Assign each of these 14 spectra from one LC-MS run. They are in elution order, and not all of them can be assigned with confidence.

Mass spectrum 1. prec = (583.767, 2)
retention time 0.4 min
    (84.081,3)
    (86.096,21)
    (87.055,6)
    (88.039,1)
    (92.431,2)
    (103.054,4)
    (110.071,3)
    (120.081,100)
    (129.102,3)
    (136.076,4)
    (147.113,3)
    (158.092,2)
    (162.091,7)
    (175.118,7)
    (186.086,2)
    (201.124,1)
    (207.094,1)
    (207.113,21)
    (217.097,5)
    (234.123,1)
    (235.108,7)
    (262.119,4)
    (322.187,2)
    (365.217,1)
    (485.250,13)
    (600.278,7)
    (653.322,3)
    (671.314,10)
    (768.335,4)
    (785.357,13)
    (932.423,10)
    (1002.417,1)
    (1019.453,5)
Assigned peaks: 175.118 = y1 +R, 322.187 = y2 +F, 485.250 = y3 +Y, 600.278 = y4 +D, 671.314 = y5 +A, 785.357 = y6 +N, 932.423 = y7 +F, 1019.453 = y8 +S, 235.108 = b2 +FS, 158.092 = y1-NH3, 768.335 = y6-NH3, 217.097 = b2-H2O, 207.113 = a2, 186.086 = NA internal, 234.123 = FN-CO internal, 262.119 = FN internal, 87.055 = imm(N), 88.039 = imm(D), 120.081 = imm(F), 136.076 = imm(Y)
Proposed peptide: FSFNADYFR (confident, 99%)
Calculated mass: 1165.5193 Da | Intensity explained: 81% | Cleavages seen: 8 of 8 | Observed mass: 1165.519 Da

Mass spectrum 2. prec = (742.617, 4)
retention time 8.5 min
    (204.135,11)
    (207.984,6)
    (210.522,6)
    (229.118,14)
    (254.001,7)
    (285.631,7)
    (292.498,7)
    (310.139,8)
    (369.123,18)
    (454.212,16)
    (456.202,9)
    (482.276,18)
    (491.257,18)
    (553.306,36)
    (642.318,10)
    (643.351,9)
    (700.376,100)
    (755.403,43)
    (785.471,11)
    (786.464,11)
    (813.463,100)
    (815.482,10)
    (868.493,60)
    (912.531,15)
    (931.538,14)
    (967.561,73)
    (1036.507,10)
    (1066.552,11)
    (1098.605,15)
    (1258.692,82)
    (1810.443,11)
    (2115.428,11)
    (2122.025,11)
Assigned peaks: 454.212 = y3 +C[+57.0215]FK, 482.276 = b4, 553.306 = b5 +A, 700.376 = b6 +F, 813.463 = b7 +I, 912.531 = b8 +V, 1098.605 = b10 +EG, 755.403 = b15++, 785.471 = a7, 229.118 = VE internal, 643.351 = PDAFIV internal, 786.464 = a7 M+1
Proposed peptide: RIPDAFIVEGPLSGGHQGFKYEDC[+57.0215]FK (probable, 90%)
Calculated mass: 2966.4385 Da | Intensity explained: 49% | Cleavages seen: 8 of 25 | Observed mass: 2966.439 Da

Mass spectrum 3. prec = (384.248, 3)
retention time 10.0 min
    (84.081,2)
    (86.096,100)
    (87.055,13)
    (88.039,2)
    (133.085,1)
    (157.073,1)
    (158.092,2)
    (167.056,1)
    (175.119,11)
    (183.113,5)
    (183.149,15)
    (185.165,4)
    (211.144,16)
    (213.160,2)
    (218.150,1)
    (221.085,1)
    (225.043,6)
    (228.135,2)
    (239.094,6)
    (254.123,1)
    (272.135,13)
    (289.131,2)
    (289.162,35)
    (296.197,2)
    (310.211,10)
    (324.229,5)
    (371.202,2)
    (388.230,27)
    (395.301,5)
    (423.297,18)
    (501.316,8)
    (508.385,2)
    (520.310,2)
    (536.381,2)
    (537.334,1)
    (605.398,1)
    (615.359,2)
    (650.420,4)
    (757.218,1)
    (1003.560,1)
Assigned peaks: 175.119 = y1 +R, 289.162 = y2 +N, 388.230 = y3 +V, 501.316 = y4 +L, 615.359 = y5 +N, 211.144 = b2 +LP, 324.229 = b3 +I, 423.297 = b4 +V, 536.381 = b5 +L, 650.420 = b6 +N, 158.092 = y1-NH3, 272.135 = y2-NH3, 371.202 = y3-NH3, 183.149 = a2, 395.301 = a4, 508.385 = a5, 185.165 = IV-CO internal, 213.160 = IV internal, 228.135 = LN internal, 310.211 = PIV internal, 537.334 = PIVLN internal, 86.096 = imm(L/I), 87.055 = imm(N)
Proposed peptide: LPIVLNLVNR (confident, 99%)
Calculated mass: 1149.7234 Da | Intensity explained: 89% | Cleavages seen: 8 of 9 | Observed mass: 1149.722 Da

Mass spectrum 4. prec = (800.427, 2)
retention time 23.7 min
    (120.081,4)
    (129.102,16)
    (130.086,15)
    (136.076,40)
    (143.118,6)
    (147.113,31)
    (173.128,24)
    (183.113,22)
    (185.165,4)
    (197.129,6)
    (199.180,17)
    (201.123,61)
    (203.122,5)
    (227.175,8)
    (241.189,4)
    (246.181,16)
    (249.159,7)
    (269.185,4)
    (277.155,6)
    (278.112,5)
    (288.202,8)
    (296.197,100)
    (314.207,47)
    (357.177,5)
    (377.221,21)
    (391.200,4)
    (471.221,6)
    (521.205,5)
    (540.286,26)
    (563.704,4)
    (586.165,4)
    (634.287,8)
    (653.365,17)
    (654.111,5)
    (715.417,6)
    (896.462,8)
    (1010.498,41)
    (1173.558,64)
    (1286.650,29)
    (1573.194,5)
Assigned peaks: 147.113 = y1 +K, 246.181 = y2 +V, 377.221 = y3 +M, 540.286 = y4 +Y, 653.365 = y5 +L, 1010.498 = y8 +NNE, 1173.558 = y9 +Y, 1286.650 = y10 +L, 201.123 = b2 +IS, 314.207 = b3 +L, 129.102 = y1-H2O, 130.086 = y1-NH3, 183.113 = b2-H2O, 296.197 = b3-H2O, 173.128 = a2, 199.180 = LL-CO internal, 227.175 = LL internal, 249.159 = LY-CO internal, 277.155 = LY internal, 278.112 = YN internal, 357.177 = NEL internal, 391.200 = LYN internal, 471.221 = NNEL internal, 521.205 = YNNE internal, 136.076 = imm(Y)
Proposed peptide: ISLLYNNELYMVK (confident, 99%)
Calculated mass: 1598.8378 Da | Intensity explained: 88% | Cleavages seen: 9 of 12 | Observed mass: 1598.839 Da

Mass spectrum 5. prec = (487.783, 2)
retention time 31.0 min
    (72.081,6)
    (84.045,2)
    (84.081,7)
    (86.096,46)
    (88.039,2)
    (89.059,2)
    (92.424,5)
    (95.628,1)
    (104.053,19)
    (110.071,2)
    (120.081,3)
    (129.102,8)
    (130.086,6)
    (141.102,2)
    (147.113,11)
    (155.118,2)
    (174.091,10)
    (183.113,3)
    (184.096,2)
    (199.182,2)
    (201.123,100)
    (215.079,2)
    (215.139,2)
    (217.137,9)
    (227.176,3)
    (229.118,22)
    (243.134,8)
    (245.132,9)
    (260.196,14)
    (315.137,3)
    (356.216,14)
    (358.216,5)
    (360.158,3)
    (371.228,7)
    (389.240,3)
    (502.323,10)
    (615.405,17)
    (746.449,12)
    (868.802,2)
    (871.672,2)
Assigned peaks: 147.113 = y1 +K, 260.196 = y2 +I, 389.240 = y3 +E, 502.323 = y4 +L, 615.405 = y5 +L, 746.449 = y6 +M, 229.118 = b2 +DL, 360.158 = b3 +M, 129.102 = y1-H2O, 130.086 = y1-NH3, 371.228 = y3-H2O, 88.039 = a1, 201.123 = a2, 199.182 = LL-CO internal, 215.139 = LE-CO internal, 217.137 = LM-CO internal, 227.176 = LL internal, 243.134 = LE internal, 245.132 = LM internal, 356.216 = LLE internal, 358.216 = LML internal, 84.045 = imm(E-H2O), 84.081 = imm(K-NH3), 86.096 = imm(L/I), 104.053 = imm(M)
Proposed peptide: DLMLLEIK (confident, 99%)
Calculated mass: 973.5518 Da | Intensity explained: 88% | Cleavages seen: 6 of 7 | Observed mass: 973.551 Da

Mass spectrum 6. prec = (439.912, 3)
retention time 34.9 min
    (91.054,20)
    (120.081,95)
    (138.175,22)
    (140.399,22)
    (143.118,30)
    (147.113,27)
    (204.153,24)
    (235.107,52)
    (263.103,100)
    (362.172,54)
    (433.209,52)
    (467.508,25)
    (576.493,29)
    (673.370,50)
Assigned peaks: 147.113 = y1 +K, 673.370 = y6, 263.103 = b2 +DF, 362.172 = b3 +V, 433.209 = b4 +A, 235.107 = a2, 120.081 = imm(F)
Proposed peptide: DFVAVLPFQGPK (probable, 90%)
Calculated mass: 1316.7129 Da | Intensity explained: 71% | Cleavages seen: 5 of 11 | Observed mass: 1316.714 Da

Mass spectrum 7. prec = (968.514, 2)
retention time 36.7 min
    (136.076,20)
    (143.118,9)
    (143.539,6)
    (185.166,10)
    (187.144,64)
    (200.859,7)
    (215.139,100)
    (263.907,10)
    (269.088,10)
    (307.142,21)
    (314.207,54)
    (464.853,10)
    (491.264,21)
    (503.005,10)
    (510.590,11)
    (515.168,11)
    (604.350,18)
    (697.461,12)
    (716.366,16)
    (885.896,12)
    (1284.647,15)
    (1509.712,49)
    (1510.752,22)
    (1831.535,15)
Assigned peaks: 307.142 = y2 +C[+57.0215]K, 491.264 = y4 +AL, 604.350 = y5 +I, 1509.712 = y15, 215.139 = b2 +TL, 314.207 = b3 +V, 187.144 = a2, 136.076 = imm(Y)
Proposed peptide: TLVIGGGNSAVEYAIALC[+57.0215]K (probable, 90%)
Calculated mass: 1935.0135 Da | Intensity explained: 65% | Cleavages seen: 6 of 18 | Observed mass: 1935.013 Da

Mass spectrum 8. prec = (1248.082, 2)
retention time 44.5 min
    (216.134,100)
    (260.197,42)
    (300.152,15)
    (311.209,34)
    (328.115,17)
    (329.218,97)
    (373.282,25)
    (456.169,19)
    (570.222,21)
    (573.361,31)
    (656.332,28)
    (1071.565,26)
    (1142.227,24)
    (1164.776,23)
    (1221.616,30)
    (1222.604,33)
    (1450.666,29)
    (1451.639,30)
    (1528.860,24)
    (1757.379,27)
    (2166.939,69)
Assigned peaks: 260.197 = y2 +LK, 373.282 = y3 +L, 573.361 = y5 +AE, 1221.616 = y10, 1450.666 = y12 +ND, 2166.939 = y18, 216.134 = b2 +SK, 329.218 = b3 +I, 656.332 = b6 +PDD, 311.209 = b3-H2O, 328.115 = PDD internal, 456.169 = PDDQ internal, 570.222 = PDDQN internal, 1222.604 = y10 M+1
Proposed peptide: SKIPDDQNFNDEEENFAELLK (probable, 90%)
Calculated mass: 2494.1500 Da | Intensity explained: 77% | Cleavages seen: 8 of 20 | Observed mass: 2494.149 Da

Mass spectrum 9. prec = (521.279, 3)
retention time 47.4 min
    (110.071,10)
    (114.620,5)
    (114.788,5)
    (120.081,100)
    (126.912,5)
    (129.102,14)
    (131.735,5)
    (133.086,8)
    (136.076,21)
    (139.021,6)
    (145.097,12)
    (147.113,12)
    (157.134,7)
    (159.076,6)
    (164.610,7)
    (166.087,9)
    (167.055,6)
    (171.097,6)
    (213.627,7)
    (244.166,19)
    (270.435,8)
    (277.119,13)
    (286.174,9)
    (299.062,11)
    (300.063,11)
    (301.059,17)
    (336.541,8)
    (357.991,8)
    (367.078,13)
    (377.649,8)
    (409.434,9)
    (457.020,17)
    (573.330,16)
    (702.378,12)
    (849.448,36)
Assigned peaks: 147.113 = y1 +K, 573.330 = y5, 702.378 = y6 +E, 849.448 = y7 +F, 286.174 = b3 +TAL, 129.102 = y1-H2O, 145.097 = a2, 277.119 = FE internal, 120.081 = imm(F)
Proposed peptide: TALENAIFELQNAK (probable, 90%)
Calculated mass: 1560.8148 Da | Intensity explained: 48% | Cleavages seen: 5 of 13 | Observed mass: 1560.815 Da

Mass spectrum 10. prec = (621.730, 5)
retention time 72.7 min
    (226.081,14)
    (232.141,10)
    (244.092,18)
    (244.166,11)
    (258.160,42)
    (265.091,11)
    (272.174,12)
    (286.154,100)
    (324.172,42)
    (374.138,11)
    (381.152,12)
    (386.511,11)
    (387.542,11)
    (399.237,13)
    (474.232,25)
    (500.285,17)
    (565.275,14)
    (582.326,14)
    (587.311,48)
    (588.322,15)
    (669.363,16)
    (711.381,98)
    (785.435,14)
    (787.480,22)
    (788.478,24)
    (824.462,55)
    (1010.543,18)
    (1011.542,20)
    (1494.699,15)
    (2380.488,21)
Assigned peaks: 711.381 = y7, 824.462 = y8 +L, 1010.543 = y9 +W, 286.154 = b2 +VW, 399.237 = b3 +L, 500.285 = b4 +T, 258.160 = a2, 226.081 = NE-H2O internal, 244.092 = NE internal, 381.152 = GGHE internal, 582.326 = PGKGEL internal, 1011.542 = y9 M+1
Proposed peptide: VWLTPGKGELSINEQSLNQWLGGHEAIK (possible, 60%)
Observed mass: 3103.614 Da

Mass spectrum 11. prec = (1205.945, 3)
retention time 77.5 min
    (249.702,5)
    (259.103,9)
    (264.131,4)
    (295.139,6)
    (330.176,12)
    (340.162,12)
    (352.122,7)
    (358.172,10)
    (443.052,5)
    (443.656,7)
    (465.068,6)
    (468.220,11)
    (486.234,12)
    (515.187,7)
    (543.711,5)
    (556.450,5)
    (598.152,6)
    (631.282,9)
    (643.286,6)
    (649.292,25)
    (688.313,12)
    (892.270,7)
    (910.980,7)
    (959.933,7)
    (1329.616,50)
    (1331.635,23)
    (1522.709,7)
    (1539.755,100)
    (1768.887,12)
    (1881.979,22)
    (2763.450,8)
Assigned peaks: 1329.616 = y11, 1539.755 = y13 +PI, 1768.887 = y15 +TK, 1881.979 = y16 +I, 259.103 = b4, 358.172 = b5 +V, 486.234 = b6 +Q, 649.292 = b7 +Y, 340.162 = b5-H2O, 468.220 = b6-H2O, 631.282 = b7-H2O, 330.176 = a5
Proposed peptide: GGGSVQYGPNTYGGIVNIITKPIPTQWENQAAER (probable, 90%)
Calculated mass: 3614.8118 Da | Intensity explained: 67% | Cleavages seen: 8 of 33 | Observed mass: 3614.813 Da

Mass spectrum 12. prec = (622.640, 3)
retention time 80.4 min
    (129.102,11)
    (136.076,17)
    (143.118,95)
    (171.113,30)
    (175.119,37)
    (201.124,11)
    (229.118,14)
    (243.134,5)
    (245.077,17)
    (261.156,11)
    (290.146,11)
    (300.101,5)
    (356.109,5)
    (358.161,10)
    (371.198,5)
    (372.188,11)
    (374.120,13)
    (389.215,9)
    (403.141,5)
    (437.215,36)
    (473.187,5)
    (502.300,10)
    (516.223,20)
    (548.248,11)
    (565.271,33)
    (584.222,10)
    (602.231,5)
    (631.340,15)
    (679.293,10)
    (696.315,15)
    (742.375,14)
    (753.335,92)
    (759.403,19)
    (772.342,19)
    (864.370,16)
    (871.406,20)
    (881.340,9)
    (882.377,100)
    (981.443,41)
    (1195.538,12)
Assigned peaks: 261.156 = y2 +NK, 389.215 = y3 +Q, 502.300 = y4 +I, 631.340 = y5 +E, 759.403 = y6 +Q, 403.141 = b3 +C[+57.0215]QN, 516.223 = b4 +L, 679.293 = b5 +Y, 881.340 = b7 +SD, 129.102 = y1-H2O, 372.188 = y3-NH3, 742.375 = y6-NH3, 371.198 = y6-H2O++, 136.076 = imm(Y)
Proposed peptide: C[+57.0215]QNLYSDLIQEIQNK (confident, 99%)
Calculated mass: 1864.8989 Da | Intensity explained: 20% | Cleavages seen: 9 of 14 | Observed mass: 1864.898 Da

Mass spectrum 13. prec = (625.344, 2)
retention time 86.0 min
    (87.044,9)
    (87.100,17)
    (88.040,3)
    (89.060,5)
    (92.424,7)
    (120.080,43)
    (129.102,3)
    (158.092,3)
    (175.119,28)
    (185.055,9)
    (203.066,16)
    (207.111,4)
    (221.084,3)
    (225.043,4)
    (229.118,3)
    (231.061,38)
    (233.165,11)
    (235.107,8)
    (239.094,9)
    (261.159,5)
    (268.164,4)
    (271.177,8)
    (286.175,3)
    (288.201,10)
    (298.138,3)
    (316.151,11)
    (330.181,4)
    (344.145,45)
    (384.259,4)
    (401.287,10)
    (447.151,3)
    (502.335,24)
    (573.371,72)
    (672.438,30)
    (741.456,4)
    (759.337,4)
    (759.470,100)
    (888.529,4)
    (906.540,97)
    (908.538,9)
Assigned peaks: 175.119 = y1 +R, 288.201 = y2 +L, 401.287 = y3 +I, 502.335 = y4 +T, 573.371 = y5 +A, 672.438 = y6 +V, 759.470 = y7 +S, 906.540 = y8 +F, 231.061 = b2 +DD, 344.145 = b3 +I, 158.092 = y1-NH3, 271.177 = y2-NH3, 384.259 = y3-NH3, 741.456 = y7-H2O, 888.529 = y8-H2O, 88.040 = a1, 203.066 = a2, 316.151 = a3, 207.111 = FS-CO internal, 229.118 = DI internal, 233.165 = IF-CO internal, 235.107 = FS internal, 261.159 = IF internal, 268.164 = ATI-H2O internal, 286.175 = ATI internal, 120.080 = imm(F)
Proposed peptide: DDIFSVATILR (possible, 60%) or DDIFSVATLLR (possible, 40%)
Leucine and isoleucine cannot be told apart here.
Observed mass: 1248.673 Da

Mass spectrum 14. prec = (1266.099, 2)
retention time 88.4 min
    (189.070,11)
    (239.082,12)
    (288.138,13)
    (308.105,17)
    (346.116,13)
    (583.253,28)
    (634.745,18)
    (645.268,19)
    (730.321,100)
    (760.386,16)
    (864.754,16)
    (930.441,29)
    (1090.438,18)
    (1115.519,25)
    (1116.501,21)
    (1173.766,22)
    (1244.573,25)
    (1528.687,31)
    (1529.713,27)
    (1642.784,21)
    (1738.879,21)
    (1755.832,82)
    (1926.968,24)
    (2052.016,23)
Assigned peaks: 583.253 = y4, 730.321 = y5 +F, 930.441 = y7 +SI, 1115.519 = y9 +AN, 1244.573 = y10 +E, 1528.687 = y13 +GNI, 1755.832 = y16 +GGL, 189.070 = b2 +MG, 288.138 = b3 +V, 645.268 = b8-H2O, 308.105 = FC[+57.0215] internal, 1529.713 = y13 M+1
Proposed peptide: MGVSSGSGIGGLGNIEANSIFC[+57.0215]FEK (probable, 90%)
Calculated mass: 2530.1832 Da | Intensity explained: 65% | Cleavages seen: 9 of 24 | Observed mass: 2530.183 Da

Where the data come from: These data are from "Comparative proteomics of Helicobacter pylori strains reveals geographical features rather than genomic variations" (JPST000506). The sample: organism: Helicobacter pylori. Digest: trypsin.